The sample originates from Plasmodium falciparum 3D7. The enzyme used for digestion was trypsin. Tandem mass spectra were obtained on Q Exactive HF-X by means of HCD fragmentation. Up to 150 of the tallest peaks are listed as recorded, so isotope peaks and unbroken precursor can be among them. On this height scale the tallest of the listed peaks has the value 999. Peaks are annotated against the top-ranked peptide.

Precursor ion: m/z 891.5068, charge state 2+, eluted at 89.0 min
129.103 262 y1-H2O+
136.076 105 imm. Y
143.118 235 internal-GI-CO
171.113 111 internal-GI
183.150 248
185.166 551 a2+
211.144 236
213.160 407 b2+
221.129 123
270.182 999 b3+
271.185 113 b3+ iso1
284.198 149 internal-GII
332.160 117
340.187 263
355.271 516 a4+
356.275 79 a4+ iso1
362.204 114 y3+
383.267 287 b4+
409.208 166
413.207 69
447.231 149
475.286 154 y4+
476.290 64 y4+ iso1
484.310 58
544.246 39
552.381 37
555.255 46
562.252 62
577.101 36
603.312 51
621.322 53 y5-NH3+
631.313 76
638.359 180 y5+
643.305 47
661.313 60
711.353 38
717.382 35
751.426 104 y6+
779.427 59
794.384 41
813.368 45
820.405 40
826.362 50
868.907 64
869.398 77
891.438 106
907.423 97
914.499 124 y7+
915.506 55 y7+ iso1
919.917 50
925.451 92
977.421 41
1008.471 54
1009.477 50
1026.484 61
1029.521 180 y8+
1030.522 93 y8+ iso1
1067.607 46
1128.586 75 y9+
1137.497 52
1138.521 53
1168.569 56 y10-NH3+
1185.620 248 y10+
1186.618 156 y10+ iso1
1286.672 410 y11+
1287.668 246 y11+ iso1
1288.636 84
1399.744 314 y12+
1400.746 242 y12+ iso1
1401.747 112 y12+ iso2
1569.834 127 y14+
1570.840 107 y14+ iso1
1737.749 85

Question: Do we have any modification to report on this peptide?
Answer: The answer is no.

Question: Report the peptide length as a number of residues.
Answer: The peptide has 16 residues.

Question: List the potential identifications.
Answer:
1) LVGIITGVDYLYLTNK 99%

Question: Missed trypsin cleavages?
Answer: No site was missed.

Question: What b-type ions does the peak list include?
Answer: b2, b3 and b4.

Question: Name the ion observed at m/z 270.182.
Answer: mz=270.182; ion=b3+; description=the first 3 residues (LVG), charge 1+

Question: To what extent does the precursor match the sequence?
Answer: The error is +0.9 ppm relative to the theoretical m/z of 891.5060.